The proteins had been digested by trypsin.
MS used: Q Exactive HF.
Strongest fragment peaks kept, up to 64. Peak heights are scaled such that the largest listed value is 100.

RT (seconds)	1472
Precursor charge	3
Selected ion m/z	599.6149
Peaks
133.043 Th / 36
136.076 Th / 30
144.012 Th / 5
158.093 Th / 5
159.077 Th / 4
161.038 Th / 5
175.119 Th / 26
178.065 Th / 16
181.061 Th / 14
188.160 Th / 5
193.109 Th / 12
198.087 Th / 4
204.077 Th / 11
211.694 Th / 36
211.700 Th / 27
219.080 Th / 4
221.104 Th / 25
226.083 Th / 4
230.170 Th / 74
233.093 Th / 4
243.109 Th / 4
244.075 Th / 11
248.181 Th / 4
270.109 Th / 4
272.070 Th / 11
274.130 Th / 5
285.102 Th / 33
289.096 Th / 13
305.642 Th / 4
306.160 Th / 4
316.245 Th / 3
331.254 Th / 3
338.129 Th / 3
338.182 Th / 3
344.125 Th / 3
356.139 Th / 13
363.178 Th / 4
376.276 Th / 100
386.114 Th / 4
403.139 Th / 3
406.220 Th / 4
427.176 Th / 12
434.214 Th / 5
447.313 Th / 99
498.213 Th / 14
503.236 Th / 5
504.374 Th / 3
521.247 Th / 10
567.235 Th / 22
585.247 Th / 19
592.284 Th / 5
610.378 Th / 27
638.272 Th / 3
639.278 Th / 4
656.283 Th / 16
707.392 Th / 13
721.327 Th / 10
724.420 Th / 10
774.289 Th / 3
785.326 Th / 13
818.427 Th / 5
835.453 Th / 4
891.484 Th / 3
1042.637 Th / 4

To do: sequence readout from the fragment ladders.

Precursor m/z 599.6149, charge 3+, neutral mass 1795.823 Da.

y ladder, starting at 19.018 for water plus a proton, read from the C-terminus:
y1 376.276: +357.258 = K(+229.16)
y2 447.313: +71.037 = A
y3 610.378: +163.065 = Y
y4 724.420: +114.042 = N
Beyond the last y ion, up to the whole peptide (MH+): 1072.41 = a gap, left open

b ions: N-terminus first, starting mass one proton (1.007):
b2 285.102: +284.095 = maybe H + M(+15.99); order not shown
b3 356.139: +71.037 = A
b4 427.176: +71.037 = A
b5 498.213: +71.037 = A
b6 585.247: +87.034 = S
b7 656.283: +71.036 = A
b8 785.326: +129.043 = E

b 785.326 plus y 724.420 differs from the neutral mass plus two protons by 288.09 = maybe C(+57.02) + Q; order not shown

Combined: (284.095 Da)AAASAE(288.09 Da)NYAK(tmt). These steps give only the mass of each gap.

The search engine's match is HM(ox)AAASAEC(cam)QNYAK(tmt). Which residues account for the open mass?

- HM(ox): calculated 284.094, observed 284.095
- C(cam)Q: calculated 288.089, observed 288.09
Whole peptide: calculated 1795.818 Da, measured 1795.823.

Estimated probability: 98%
Fragment matches: imm(C(cam)) = 133.043, imm(Y) = 136.076, AS internal = 159.077, M(ox)A internal = 219.080, b(2)-CH4SO = 221.104, whole tag = 230.170, QN internal = 243.109, b(2) = 285.102, C(cam)Q internal = 289.096, b(3)-H2O = 338.129, b(3) = 356.139, b(4)-CH4SO = 363.178, y(1) = 376.276, C(cam)QN internal = 403.139, b(4) = 427.176, b(5)-CH4SO = 434.214, y(2) = 447.313, b(5) = 498.213, b(6)-CH4SO = 521.247, b(6)-H2O = 567.235, b(6) = 585.247, b(7)-CH4SO = 592.284, y(3) = 610.378, b(7)-H2O = 638.272, b(7) = 656.283, y(4)-NH3 = 707.392, b(8)-CH4SO = 721.327, y(4) = 724.420, b(8) = 785.326, y(5)-NH3 = 835.453